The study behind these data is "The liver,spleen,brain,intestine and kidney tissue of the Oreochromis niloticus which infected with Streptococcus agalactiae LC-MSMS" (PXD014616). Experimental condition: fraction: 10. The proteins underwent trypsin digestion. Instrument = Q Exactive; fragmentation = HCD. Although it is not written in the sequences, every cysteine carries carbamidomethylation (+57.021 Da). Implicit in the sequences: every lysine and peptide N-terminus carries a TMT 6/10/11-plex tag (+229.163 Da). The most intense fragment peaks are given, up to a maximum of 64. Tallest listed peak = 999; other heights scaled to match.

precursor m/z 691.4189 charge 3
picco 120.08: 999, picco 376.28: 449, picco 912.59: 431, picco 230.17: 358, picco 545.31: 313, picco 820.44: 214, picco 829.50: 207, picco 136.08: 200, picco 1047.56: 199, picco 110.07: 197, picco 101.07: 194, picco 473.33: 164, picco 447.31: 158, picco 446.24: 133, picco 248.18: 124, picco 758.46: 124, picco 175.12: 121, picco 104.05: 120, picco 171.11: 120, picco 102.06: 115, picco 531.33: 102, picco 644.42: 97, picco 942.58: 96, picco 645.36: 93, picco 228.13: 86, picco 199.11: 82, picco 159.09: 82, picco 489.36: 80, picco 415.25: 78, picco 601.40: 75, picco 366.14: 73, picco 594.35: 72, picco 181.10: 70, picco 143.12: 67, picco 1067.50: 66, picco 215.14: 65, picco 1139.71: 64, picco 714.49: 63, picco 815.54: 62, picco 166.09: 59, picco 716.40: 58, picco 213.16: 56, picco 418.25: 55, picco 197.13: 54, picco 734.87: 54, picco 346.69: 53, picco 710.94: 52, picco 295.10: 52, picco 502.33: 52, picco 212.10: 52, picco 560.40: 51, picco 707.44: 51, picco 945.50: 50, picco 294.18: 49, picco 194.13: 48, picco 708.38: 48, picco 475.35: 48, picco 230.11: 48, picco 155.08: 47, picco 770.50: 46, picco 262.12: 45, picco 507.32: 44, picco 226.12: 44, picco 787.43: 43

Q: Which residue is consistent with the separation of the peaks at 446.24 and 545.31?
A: The distance between the peaks is 99.07, which fits the residue mass of valine (V), 99.07.

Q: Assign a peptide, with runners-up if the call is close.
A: SEVFQLGGIPTLVTLLR [99%]

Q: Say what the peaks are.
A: 101.07 [Imm-Q], 102.06 [Imm-E], 120.08 [Imm-F], 175.12 [y1], 228.13 [internal LGG], 230.17 [intact tag], 415.25 [internal TLVT], 418.25 [a2], 446.24 [b2], 502.33 [y4], 545.31 [b3], 601.40 [y5], 714.49 [y6], 815.54 [y7], 820.44 [b5], 912.59 [y8], 1047.56 [b8], 1139.71 [y11]

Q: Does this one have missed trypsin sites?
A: No, none.

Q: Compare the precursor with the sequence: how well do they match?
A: Since the calculated m/z is 691.4154, the error works out to +5.0 ppm.

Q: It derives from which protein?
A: Plakophilin 1 (PKP1, I3K325), residues 220 to 236.

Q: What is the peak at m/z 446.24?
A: At m/z 446.24: b2, corresponding to the first 2 residues (SE), charge 1+.